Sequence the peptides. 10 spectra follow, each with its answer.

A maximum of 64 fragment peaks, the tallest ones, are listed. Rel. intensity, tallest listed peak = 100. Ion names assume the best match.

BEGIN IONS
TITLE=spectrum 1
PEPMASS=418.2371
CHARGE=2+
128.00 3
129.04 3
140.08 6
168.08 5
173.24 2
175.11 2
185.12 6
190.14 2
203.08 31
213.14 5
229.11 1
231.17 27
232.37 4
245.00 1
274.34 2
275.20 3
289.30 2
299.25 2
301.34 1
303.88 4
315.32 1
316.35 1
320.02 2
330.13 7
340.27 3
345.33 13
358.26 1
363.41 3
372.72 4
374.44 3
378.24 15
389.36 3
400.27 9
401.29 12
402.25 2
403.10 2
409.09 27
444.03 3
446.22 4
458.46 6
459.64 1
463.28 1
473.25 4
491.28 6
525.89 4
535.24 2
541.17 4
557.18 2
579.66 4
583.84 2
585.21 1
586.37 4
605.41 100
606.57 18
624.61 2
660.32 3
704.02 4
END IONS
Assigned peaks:
ion	m/z
y3 +IGR	345.33
y4 +L	458.46
y5 +F	605.41
b2 +TE	231.17
b3 +F	378.24
b4 +L	491.28
b2-H2O	213.14
b4-H2O	473.25
b5-H2O	586.37
a2	203.08
parent-H2O++	409.09
y4 M+1	459.64
y5 M+1	606.57
Best match: TEFLIGR
Chance of being right: 0.98
Alternatives: none
Chemical formula: C38H62N10O11
Precursor error: -0.4 ppm
Residues the ladder does not order: T1-E2, I5-R7

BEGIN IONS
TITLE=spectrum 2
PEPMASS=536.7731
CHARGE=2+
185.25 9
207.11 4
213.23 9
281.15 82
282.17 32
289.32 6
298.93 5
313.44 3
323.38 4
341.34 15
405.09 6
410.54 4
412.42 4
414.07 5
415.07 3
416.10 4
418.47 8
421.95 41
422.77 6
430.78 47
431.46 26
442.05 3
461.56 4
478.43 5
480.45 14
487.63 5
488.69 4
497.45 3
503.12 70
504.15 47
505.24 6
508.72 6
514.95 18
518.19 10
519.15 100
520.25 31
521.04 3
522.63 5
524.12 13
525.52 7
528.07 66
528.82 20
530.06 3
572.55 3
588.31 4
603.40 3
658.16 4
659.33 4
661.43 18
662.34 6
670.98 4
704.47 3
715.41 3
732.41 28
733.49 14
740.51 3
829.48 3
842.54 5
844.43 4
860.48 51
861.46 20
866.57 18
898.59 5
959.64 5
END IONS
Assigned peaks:
ion	m/z
y2 +NR	289.32
y5 +ENE	661.43
y6 +A	732.41
y7 +Q	860.48
y7++	430.78
y8 +V	959.64
y8++	480.45
b2 +IV	213.23
b3 +Q	341.34
b4 +A	412.42
b8	898.59
y6-NH3	715.41
y7-H2O	842.54
y7-H2O++	421.95
b3-H2O	323.38
a2	185.25
parent-H2O++	528.07
y5 M+1	662.34
y6 M+1	733.49
y7 M+1	861.46
Best match: IVQAENENR
Chance of being right: 0.99
Alternatives: none
Chemical formula: C43H73N15O17
Precursor error: +0.7 ppm
Residues the ladder does not order: E5-E7

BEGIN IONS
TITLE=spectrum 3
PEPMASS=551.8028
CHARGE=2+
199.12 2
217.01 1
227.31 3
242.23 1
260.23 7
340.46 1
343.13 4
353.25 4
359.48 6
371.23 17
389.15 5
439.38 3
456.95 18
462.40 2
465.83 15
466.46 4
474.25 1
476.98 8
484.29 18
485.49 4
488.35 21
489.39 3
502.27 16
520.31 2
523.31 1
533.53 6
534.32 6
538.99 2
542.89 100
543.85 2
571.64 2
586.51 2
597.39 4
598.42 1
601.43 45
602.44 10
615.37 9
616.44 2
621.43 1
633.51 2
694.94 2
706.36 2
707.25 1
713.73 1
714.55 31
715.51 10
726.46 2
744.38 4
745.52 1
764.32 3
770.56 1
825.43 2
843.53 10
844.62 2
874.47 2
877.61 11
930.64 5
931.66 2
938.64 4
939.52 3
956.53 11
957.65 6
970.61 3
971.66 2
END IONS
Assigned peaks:
ion	m/z
y4	488.35
y5 +I	601.43
y6 +I	714.55
y7 +E	843.53
y8 +S	930.64
y8++	465.83
b4	389.15
b5 +I	502.27
b6 +I	615.37
b7 +E	744.38
b9 +VL	956.53
y8-H2O++	456.95
b4-H2O	371.23
b5-H2O	484.29
b6-H2O	597.39
b8-H2O	825.43
b9-H2O	938.64
parent-H2O++	542.89
y4 M+1	489.39
b6-H2O M+1	598.42
y5 M+1	602.44
b6 M+1	616.44
y6 M+1	715.51
b7 M+1	745.52
y7 M+1	844.62
y8 M+1	931.66
b9 M+1	957.65
Best match: GDSEIIEVLK
Chance of being right: 0.99
Alternatives: none
Chemical formula: C48H83N11O18
Precursor error: -0.6 ppm
Residues the ladder does not order: G1-D2, V8-L9

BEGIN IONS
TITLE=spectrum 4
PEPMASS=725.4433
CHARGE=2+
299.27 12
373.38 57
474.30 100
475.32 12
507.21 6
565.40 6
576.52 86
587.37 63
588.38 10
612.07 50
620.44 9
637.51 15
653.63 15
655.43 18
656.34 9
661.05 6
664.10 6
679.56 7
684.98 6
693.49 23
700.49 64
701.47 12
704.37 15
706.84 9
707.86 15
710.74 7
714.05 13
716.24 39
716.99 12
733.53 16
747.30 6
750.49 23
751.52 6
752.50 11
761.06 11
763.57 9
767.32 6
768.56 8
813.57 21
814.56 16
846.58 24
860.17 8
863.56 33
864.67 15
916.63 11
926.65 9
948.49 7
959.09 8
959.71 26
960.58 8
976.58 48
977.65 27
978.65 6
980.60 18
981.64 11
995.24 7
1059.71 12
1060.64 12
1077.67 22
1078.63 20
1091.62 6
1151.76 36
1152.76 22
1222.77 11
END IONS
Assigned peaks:
ion	m/z
y3 +PTR	373.38
y4 +T	474.30
y5 +L	587.37
y6 +I	700.49
y7 +L	813.57
y8 +L	926.65
y10 +PQ	1151.76
y10++	576.52
y11 +A	1222.77
y11++	612.07
b3 +LNA	299.27
b6 +PQL	637.51
b7 +L	750.49
b8 +I	863.56
b9 +L	976.58
b10 +T	1077.67
b5-NH3	507.21
b6-NH3	620.44
b7-NH3	733.53
b8-NH3	846.58
b9-NH3	959.71
b10-H2O	1059.71
b10-NH3	1060.64
parent-H2O++	716.24
y4 M+1	475.32
y5 M+1	588.38
y6 M+1	701.47
b7 M+1	751.52
b8 M+1	864.67
b9-NH3 M+1	960.58
b9 M+1	977.65
y10 M+1	1152.76
Best match: LNAPQLLILTPTR
Chance of being right: 0.99
Alternatives: none
Chemical formula: C66H116N18O18
Precursor error: +0.4 ppm
Residues the ladder does not order: L1-N2, P4-Q5, P11-R13

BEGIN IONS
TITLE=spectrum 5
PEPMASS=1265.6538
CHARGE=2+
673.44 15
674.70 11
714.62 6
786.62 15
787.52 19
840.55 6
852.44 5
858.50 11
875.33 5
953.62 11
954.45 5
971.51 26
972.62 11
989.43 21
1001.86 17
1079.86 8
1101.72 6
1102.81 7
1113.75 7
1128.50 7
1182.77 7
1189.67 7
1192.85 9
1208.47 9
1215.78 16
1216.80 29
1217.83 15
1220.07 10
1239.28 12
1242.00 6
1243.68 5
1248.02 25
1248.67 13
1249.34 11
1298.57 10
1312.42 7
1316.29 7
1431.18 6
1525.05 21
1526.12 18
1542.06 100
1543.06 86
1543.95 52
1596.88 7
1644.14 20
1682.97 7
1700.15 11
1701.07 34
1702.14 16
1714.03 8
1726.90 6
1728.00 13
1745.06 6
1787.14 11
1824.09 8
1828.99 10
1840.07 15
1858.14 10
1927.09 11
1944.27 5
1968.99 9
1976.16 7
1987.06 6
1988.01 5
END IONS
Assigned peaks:
ion	m/z
y6	673.44
y7 +I	786.62
y10 +TTL	1101.72
y11 +N	1215.78
y14 +PTQ	1542.06
y16 +GT	1700.15
y17 +E	1828.99
y18 +D	1944.27
b10	989.43
b17	1745.06
b18 +I	1858.14
b19 +E	1987.06
y16-NH3	1682.97
y18-NH3	1927.09
b10-H2O	971.51
b13-NH3	1298.57
b17-H2O	1726.90
b17-NH3	1728.00
b18-H2O	1840.07
b19-H2O	1968.99
b10-H2O M+1	972.62
y14 M+1	1543.06
b19 M+1	1988.01
Best match: GSLTIDDEGTPTQNTTLIENGILK
Chance of being right: 0.90
Alternatives: none
Chemical formula: C107H180N28O42
Precursor error: +4.8 ppm
Residues the ladder does not order: G1-D6, G9-T10, P11-Q13, T15-L17, N20-K24

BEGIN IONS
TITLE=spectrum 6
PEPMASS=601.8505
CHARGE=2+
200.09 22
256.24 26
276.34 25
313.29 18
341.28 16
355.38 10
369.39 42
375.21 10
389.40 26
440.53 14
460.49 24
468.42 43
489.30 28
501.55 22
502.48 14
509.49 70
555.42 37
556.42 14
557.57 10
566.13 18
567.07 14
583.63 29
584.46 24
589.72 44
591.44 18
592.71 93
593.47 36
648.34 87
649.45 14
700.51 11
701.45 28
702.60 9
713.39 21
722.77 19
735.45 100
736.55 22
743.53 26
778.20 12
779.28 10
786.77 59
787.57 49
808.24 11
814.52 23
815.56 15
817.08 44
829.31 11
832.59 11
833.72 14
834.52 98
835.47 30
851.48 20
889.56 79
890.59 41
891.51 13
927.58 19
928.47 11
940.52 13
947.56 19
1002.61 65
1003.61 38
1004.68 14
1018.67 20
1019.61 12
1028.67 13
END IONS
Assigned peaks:
ion	m/z
y2 +TR	276.34
y3 +L	389.40
y4 +A	460.49
y5 +M	591.44
y6 +G	648.34
y7 +S	735.45
y8 +V	834.52
y9 +I	947.56
y10 +A	1018.67
b3 +ALA	256.24
b4 +I	369.39
b5 +V	468.42
b6 +S	555.42
b8 +GM	743.53
b9 +A	814.52
b10 +L	927.58
b11 +T	1028.67
a4	341.28
parent-H2O++	592.71
b6 M+1	556.42
y6 M+1	649.45
y7 M+1	736.55
b9 M+1	815.56
y8 M+1	835.47
b10 M+1	928.47
y10 M+1	1019.61
Best match: ALAIVSGMALTR
Chance of being right: 0.99
Alternatives: none
Chemical formula: C52H95N15O15S
Precursor error: +1.0 ppm
Residues the ladder does not order: A1-L2

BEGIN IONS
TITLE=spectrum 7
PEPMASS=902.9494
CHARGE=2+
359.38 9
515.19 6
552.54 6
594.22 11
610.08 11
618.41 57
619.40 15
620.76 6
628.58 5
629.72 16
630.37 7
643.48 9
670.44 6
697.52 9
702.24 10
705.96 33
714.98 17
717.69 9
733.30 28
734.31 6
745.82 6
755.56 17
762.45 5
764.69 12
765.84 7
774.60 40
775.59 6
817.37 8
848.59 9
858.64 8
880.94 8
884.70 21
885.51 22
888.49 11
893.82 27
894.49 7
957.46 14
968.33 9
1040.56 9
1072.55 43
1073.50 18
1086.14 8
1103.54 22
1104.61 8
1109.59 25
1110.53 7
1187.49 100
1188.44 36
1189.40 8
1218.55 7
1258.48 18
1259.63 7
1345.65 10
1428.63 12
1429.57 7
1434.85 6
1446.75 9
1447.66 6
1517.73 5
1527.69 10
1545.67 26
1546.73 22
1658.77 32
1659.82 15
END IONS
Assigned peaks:
ion	m/z
y3 +VLK	359.38
y6 +AST	618.41
y7 +D	733.30
y8 +D	848.59
y10 +RV	1103.54
y10++	552.54
y11 +D	1218.55
y11++	610.08
y13 +SE	1434.85
y14++ +I	774.60
b7	702.24
b9 +RV	957.46
b10 +D	1072.55
b11 +D	1187.49
b11++	594.22
b12 +A	1258.48
b12++	629.72
b13 +S	1345.65
b14 +T	1446.75
b15 +V	1545.67
b16 +L	1658.77
b14-H2O	1428.63
b15-H2O	1527.69
a15	1517.73
parent-H2O++	893.82
y6 M+1	619.40
y7 M+1	734.31
b10 M+1	1073.50
y10 M+1	1104.61
b11 M+1	1188.44
b12 M+1	1259.63
b14 M+1	1447.66
b15 M+1	1546.73
Best match: AGEISEDRVDDASTVLK
Chance of being right: 0.99
Alternatives: none
Chemical formula: C74H125N21O31
Precursor error: -0.4 ppm
Residues the ladder does not order: A1-E3, S5-E6, R8-V9

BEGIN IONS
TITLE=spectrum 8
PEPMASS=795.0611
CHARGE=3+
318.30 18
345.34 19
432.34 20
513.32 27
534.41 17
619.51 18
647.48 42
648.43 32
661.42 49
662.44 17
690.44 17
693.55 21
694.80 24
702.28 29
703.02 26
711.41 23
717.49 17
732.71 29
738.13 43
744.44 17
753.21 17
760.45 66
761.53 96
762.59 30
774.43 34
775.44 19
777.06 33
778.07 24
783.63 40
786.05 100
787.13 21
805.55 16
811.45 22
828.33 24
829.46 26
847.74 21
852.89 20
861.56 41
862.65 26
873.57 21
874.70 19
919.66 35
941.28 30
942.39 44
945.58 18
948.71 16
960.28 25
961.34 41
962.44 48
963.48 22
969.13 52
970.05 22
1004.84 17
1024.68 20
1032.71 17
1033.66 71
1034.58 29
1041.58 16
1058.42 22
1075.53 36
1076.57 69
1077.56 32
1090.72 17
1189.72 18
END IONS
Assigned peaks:
ion	m/z
y3 +NGK	318.30
y6 +DVE	661.42
y7 +L	774.43
y8 +S	861.56
y9 +T	962.44
b11	1058.42
b16++	805.55
b18++ +LD	919.66
b19++ +V	969.13
b20++ +E	1033.66
b21++ +N	1090.72
b20-H2O++	1024.68
b10 or y9-NH3	945.58
y6 M+1	662.44
y7 M+1	775.44
y8 M+1	862.65
y9 M+1	963.48
Best match: GGDNKTDLGSIYTVTSLDVENGK
Chance of being right: 0.99
Alternatives: none
Chemical formula: C100H163N27O40
Precursor error: +2.7 ppm
Residues the ladder does not order: G1-I11, Y12-V14, G22-K23

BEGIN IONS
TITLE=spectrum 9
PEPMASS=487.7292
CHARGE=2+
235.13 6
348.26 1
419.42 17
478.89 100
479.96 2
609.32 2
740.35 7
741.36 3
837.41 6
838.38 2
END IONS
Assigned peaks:
ion	m/z
y5	609.32
y6 +M	740.35
y7 +P	837.41
y7++	419.42
b2 +HP	235.13
b3-H2O	348.26
parent-H2O++	478.89
y6 M+1	741.36
y7 M+1	838.38
Best match: HPMETGFR
Chance of being right: 0.99
Alternatives: none
Chemical formula: C42H63N13O12S
Precursor error: -0.1 ppm
Residues the ladder does not order: E4-R8

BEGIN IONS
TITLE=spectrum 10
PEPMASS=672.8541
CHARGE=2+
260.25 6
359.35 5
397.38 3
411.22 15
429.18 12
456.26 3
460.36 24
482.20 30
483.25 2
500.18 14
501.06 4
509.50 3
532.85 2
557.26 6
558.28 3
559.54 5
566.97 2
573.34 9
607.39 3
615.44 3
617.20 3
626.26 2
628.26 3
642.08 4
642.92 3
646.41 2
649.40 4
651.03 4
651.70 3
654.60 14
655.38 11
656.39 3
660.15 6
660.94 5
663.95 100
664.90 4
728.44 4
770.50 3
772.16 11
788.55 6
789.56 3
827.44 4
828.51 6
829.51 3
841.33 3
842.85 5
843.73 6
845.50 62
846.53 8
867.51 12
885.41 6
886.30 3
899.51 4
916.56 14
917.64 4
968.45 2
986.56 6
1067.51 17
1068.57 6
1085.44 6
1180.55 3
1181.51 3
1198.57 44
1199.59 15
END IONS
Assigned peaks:
ion	m/z
y2 +IK	260.25
y3 +V	359.35
y4 +T	460.36
y5 +L	573.34
y7 +NT	788.55
y8 +G	845.50
y9 +A	916.56
b4	429.18
b5 +A	500.18
b6 +G	557.26
b9 +NTL	885.41
b10 +T	986.56
b11 +V	1085.44
b12 +I	1198.57
y7-H2O	770.50
y8-H2O	827.44
y8-NH3	828.51
y9-NH3	899.51
b4-H2O	411.22
b5-H2O	482.20
b9-H2O	867.51
b10-H2O	968.45
b11-H2O	1067.51
b12-H2O	1180.55
b12-NH3	1181.51
parent-H2O++	663.95
b5 M+1	501.06
b6 M+1	558.28
y7 M+1	789.56
y8-NH3 M+1	829.51
y8 M+1	846.53
b9 M+1	886.30
y9 M+1	917.64
b12 M+1	1199.59
Best match: (-17.03)-QTDTAGNTLTVIK
Chance of being right: 0.99
Alternatives: none
Chemical formula: C57H97N15O22
Precursor error: +0.3 ppm
Residues the ladder does not order: Q1-T4, N7-T8

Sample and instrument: The study covers Bathymodiolus thermophilus and Bathymodiolus azoricus. Experimental condition: material: gill tissue. The enzyme used for digestion was trypsin. MS2 resolution: low (0.5 m/z tolerance).